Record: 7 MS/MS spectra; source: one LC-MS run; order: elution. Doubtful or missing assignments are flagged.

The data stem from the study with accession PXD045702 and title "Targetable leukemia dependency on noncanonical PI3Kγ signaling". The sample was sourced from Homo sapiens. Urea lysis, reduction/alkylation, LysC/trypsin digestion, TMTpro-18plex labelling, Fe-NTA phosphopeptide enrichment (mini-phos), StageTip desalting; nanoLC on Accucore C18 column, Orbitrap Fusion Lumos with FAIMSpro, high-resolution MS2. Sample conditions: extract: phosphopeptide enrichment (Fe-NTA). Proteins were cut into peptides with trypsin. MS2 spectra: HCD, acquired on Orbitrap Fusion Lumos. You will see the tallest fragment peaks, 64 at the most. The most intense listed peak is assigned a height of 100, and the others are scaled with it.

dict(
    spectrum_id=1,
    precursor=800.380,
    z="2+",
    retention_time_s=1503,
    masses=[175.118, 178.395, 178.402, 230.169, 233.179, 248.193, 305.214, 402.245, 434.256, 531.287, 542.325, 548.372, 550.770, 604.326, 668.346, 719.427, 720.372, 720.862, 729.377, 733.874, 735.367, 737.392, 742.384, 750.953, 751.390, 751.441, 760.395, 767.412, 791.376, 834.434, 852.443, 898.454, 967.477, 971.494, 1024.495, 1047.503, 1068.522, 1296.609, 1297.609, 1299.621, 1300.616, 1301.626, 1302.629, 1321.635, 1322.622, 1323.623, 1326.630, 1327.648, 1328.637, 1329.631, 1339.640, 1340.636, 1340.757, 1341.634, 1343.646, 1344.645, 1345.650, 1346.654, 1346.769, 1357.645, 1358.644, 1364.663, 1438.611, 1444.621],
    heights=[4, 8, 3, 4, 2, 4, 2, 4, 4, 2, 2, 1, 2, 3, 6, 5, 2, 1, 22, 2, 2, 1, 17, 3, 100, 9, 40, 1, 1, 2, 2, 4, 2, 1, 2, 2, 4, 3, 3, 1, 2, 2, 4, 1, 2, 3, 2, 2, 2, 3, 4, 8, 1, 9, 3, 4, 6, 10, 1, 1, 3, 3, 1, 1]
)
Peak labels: 175.118 is y1 +R, 402.245 is y3 +LN, 531.287 is y4 +E, 668.346 is y5 +H, 767.412 is y6 +V, 898.454 is y7 +M, 434.256 is b1 +(+304.21)-E, 967.477 is y8-H3PO4, 1068.522 is y9-H3PO4, 604.326 is b3-H3PO4, 735.367 is b4-H3PO4, 834.434 is b5-H3PO4, 971.494 is b6-H3PO4, 550.770 is b7-H3PO4^2, 1327.648 is b9-H3PO4, 751.390 is precursor-H3PO4^2, 791.376 is precursor-H2O^2, 305.214 is tag ion
Assignment: (+304.21)-ETS(+79.97)MVHELNR (probable, 85%) / (+304.21)-ET(+79.97)SMVHELNR (unlikely, 10%)

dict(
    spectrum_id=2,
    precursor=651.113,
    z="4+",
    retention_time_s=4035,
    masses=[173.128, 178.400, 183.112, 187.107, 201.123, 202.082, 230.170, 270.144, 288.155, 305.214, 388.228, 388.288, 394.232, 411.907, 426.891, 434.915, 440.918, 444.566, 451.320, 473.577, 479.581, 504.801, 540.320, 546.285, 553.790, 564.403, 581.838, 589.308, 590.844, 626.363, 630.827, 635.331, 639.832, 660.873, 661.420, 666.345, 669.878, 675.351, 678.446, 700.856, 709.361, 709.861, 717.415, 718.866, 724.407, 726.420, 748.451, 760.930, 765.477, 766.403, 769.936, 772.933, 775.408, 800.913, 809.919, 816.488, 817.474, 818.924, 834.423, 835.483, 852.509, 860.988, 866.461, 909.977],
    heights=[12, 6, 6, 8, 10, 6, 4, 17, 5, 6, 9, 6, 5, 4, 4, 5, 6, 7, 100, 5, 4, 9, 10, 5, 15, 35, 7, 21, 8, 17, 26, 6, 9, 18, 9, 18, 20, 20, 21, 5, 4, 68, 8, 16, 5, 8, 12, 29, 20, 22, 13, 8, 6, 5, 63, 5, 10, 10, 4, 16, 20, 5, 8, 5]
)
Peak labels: 451.320 is y1 +K(+304.21), 564.403 is y2 +L, 678.446 is y3 +N, 765.477 is y4 +S, 852.509 is y5 +S, 553.790 is b4^2, 589.308 is b5^2 +A, 639.832 is b6^2 +T, 675.351 is b7^2 +A, 718.866 is b8^2 +S, 775.408 is b9^2 +I, 818.924 is b10^2 +S, 661.420 is y3-NH3, 835.483 is y5-NH3, 504.801 is b4-H3PO4^2, 540.320 is b5-H3PO4^2, 590.844 is b6-H3PO4^2, 630.827 is b6-H2O^2, 626.363 is b7-H3PO4^2, 666.345 is b7-H2O^2, 669.878 is b8-H3PO4^2, 709.861 is b8-H2O^2, 726.420 is b9-H3PO4^2, 766.403 is b9-H2O^2, 769.936 is b10-H3PO4^2, 809.919 is b10-H2O^2, 866.461 is b11-H2O^2, 909.977 is b12-H2O^2, 173.128 is int SI-CO, 183.112 is int SI-H2O, 201.123 is int SI, 202.082 is int SN, 270.144 is int SIS-H2O, 288.155 is int SIS, 305.214 is tag ion
Assignment: (+304.21)-S(+79.97)K(+304.21)SDATASISLSSNLK(+304.21) (likely, 70%) / (+304.21)-SK(+304.21)S(+79.97)DATASISLSSNLK(+304.21) (unlikely, 25%)

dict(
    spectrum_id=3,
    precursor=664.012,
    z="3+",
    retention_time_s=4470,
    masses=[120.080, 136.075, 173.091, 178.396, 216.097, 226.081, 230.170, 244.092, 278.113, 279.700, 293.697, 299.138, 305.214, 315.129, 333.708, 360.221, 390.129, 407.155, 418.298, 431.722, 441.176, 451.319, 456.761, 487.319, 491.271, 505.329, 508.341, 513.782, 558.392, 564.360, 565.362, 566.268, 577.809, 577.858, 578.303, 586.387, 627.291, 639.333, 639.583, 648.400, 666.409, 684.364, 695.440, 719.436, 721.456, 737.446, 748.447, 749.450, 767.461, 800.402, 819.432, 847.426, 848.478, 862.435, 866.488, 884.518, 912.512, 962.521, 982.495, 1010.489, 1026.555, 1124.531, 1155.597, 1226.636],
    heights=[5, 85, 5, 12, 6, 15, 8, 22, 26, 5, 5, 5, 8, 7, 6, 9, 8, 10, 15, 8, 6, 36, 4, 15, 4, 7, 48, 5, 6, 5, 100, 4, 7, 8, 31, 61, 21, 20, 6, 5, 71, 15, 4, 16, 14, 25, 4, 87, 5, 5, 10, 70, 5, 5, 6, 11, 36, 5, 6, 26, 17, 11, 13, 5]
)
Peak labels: 451.319 is y1 +K(+304.21), 508.341 is y2 +G, 565.362 is y3 +G, 666.409 is y4 +T, 333.708 is y4^2, 737.446 is y5 +A, 866.488 is y6 +E, 418.298 is b1 +(+304.21)-I, 684.364 is b3 +S(+79.97)V, 847.426 is b4 +Y, 1010.489 is b5 +Y, 1124.531 is b6 +N, 648.400 is y4-H2O, 719.436 is y5-H2O, 360.221 is y5-H2O^2, 848.478 is y6-H2O, 962.521 is y7-H2O, 487.319 is b2-H3PO4, 586.387 is b3-H3PO4, 749.450 is b4-H3PO4, 912.512 is b5-H3PO4, 1026.555 is b6-H3PO4, 1155.597 is b7-H3PO4, 1226.636 is b8-H3PO4, 819.432 is a4, 982.495 is a5, 173.091 is int AT, 216.097 is int TGG, 226.081 is int NE-H2O, 244.092 is int NE, 278.113 is int YN, 315.129 is int NEA, 407.155 is int YNE, 441.176 is int YYN, 136.075 is imm Y, 305.214 is tag ion
Assignment: (+304.21)-IS(+79.97)VYYNEATGGK(+304.21) (confident, 99%)

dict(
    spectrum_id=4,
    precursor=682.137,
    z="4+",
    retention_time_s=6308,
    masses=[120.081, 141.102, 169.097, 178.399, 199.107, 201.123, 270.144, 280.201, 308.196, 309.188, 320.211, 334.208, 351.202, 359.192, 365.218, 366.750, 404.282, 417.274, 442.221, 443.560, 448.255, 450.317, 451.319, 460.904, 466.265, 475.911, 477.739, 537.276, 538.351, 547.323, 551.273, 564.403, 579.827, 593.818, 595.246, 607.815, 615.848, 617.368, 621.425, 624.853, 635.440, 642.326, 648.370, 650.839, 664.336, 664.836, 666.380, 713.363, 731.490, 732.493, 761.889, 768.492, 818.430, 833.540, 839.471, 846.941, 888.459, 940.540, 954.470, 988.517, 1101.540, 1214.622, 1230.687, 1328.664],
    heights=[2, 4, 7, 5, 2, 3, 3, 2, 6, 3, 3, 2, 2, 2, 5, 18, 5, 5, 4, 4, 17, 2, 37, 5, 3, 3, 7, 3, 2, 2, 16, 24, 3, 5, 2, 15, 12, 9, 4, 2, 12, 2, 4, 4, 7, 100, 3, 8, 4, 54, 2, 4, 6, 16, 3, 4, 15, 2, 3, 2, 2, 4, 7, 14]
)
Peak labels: 451.319 is y1 +K(+304.21), 564.403 is y2 +L, 635.440 is y3 +A, 732.493 is y4 +P, 366.750 is y4^2, 833.540 is y5 +T, 417.274 is y5^2, 442.221 is b5^2, 954.470 is b6 +A, 477.739 is b6^2, 1101.540 is b7 +F, 551.273 is b7^2, 1214.622 is b8 +I, 607.815 is b8^2, 1328.664 is b9 +N, 664.836 is b9^2, 713.363 is b10^2 +P, 761.889 is b11^2 +P, 818.430 is b12^2 +I, 846.941 is b13^2 +G, 617.368 is b3-H3PO4, 309.188 is b3-H3PO4^2, 1230.687 is b9-H3PO4, 615.848 is b9-H3PO4^2, 888.459 is b14-H2O^2, 988.517 is b16-H2O^2, 141.102 is int PA-CO, 169.097 is int PA, 199.107 is int TP, 201.123 is int TV, 270.144 is int TPA, 308.196 is int PPI, 359.192 is int GTVT, 365.218 is int PPIG, 466.265 is int PPIGT, 120.081 is imm F
Assignment: (+304.21)-RSS(+79.97)PAAFINPPIGTVTPALK(+304.21) (probable, 85%) / (+304.21)-RS(+79.97)SPAAFINPPIGTVTPALK(+304.21) (unlikely, 15%)

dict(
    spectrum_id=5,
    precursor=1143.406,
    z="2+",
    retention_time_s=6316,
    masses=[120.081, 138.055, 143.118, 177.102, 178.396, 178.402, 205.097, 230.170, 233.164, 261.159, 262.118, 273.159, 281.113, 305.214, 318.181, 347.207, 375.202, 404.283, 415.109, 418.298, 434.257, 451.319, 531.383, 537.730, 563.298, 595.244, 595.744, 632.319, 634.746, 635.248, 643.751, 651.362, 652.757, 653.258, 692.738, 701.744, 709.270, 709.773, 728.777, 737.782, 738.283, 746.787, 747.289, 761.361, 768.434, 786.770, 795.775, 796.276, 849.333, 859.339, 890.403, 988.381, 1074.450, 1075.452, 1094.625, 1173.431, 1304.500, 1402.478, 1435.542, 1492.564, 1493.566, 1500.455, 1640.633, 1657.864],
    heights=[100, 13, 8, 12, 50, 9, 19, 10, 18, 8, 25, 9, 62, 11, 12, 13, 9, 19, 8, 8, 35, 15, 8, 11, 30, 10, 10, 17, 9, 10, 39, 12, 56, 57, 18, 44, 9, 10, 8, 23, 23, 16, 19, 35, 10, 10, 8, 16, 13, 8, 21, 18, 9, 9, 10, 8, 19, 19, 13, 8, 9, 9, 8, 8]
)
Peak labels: 281.113 is y2 +FD, 434.257 is b1 +(+304.21)-E, 563.298 is b2 +E, 859.339 is b4 +S(+79.97)E, 988.381 is b5 +E, 1500.455 is b9, 632.319 is b3-H3PO4, 761.361 is b4-H3PO4, 890.403 is b5-H3PO4, 1402.478 is b9-H3PO4, 262.118 is int GFG, 318.181 is int FGL, 375.202 is int GFGL, 120.081 is imm F, 305.214 is tag ion
Assignment: (+304.21)-EES(+79.97)EES(+79.97)DDDMGFGLFD (probable, 90%)

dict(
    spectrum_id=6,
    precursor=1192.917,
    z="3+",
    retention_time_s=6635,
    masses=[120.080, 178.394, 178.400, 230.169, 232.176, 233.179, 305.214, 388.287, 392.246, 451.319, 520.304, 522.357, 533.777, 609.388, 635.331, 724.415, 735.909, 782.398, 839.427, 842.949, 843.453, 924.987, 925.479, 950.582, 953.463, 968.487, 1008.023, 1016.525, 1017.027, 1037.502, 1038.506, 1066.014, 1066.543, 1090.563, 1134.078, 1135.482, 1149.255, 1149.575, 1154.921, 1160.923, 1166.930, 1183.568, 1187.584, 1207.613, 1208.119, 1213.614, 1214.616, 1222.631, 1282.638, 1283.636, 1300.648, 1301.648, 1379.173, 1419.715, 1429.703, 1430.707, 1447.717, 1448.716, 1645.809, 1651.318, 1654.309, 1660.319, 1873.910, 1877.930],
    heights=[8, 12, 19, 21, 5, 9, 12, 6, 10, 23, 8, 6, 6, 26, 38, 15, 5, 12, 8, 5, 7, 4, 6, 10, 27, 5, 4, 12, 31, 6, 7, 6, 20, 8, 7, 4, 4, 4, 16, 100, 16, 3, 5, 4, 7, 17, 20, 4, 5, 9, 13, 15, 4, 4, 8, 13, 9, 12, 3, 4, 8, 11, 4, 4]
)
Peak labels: 451.319 is y1 +K(+304.21), 522.357 is y2 +A, 609.388 is y3 +S, 724.415 is y4 +D, 968.487 is y6 +ED, 1135.482 is y7 +S(+79.97), 392.246 is b1 +(+304.21)-S, 520.304 is b2 +Q, 635.331 is b3 +D, 782.398 is b4 +F, 839.427 is b5 +G, 953.463 is b6 +N, 1066.543 is b7 +L, 1213.614 is b8 +F, 1300.648 is b9 +S, 1447.717 is b10 +F, 1037.502 is y7-H3PO4, 842.949 is y10-H3PO4^2, 1016.525 is y13-H3PO4^2, 1282.638 is b9-H2O, 1429.703 is b10-H2O, 1419.715 is a10, 120.080 is imm F, 305.214 is tag ion, 843.453 is y10-H3PO4^2 isotope, 1038.506 is y7-H3PO4 isotope, 1214.616 is b8 isotope, 1301.648 is b9 isotope, 1430.707 is b10-H2O isotope, 1448.716 is b10 isotope
Assignment: (+304.21)-SQDFGNLFSFPSYSQK(+304.21)S(+79.97)EDDSAK(+304.21) (probable, 95%)

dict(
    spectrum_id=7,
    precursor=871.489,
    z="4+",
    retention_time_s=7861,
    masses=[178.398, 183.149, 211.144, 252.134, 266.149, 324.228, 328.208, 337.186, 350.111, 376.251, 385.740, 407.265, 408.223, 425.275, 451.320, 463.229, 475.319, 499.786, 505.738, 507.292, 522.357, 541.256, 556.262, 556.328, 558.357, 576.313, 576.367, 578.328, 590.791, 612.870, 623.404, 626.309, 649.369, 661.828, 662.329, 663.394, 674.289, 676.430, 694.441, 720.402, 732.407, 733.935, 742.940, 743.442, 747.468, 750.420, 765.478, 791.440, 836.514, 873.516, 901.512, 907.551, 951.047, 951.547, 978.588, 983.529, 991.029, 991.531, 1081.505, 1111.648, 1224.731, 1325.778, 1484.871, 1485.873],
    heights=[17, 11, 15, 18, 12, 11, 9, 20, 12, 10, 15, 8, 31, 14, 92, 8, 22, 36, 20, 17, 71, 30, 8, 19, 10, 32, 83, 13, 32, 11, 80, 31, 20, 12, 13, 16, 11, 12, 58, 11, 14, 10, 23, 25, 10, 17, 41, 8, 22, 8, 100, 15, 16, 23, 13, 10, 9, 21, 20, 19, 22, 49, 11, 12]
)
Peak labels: 451.320 is y1 +K(+304.21), 522.357 is y2 +A, 623.404 is y3 +T, 694.441 is y4 +A, 765.478 is y5 +A, 836.514 is y6 +A, 907.551 is y7 +A, 978.588 is y8 +A, 1484.871 is y14, 742.940 is y14^2, 376.251 is b1 +(+304.21)-A, 475.319 is b2 +V, 576.367 is b3 +T, 901.512 is b6 +PPM, 1111.648 is b8 +PL, 1224.731 is b9 +L, 1325.778 is b10 +T, 676.430 is y4-H2O, 747.468 is y5-H2O, 733.935 is y14-H2O^2, 558.357 is b3-H2O, 873.516 is a6, 183.149 is int PL-CO, 211.144 is int PL, 266.149 is int PPA, 324.228 is int PLL, 337.186 is int PPAA, 350.111 is int PAT(+79.97), 408.223 is int PPAAA, 425.275 is int PLLT, 507.292 is int PPAAAV, 649.369 is int PPMPLL, 743.442 is y14^2 isotope, 1485.873 is y14 isotope
Assignment: (+304.21)-AVTPPMPLLTPAT(+79.97)PGGLPPAAAVAAAAATAK(+304.21) (confident, 99%)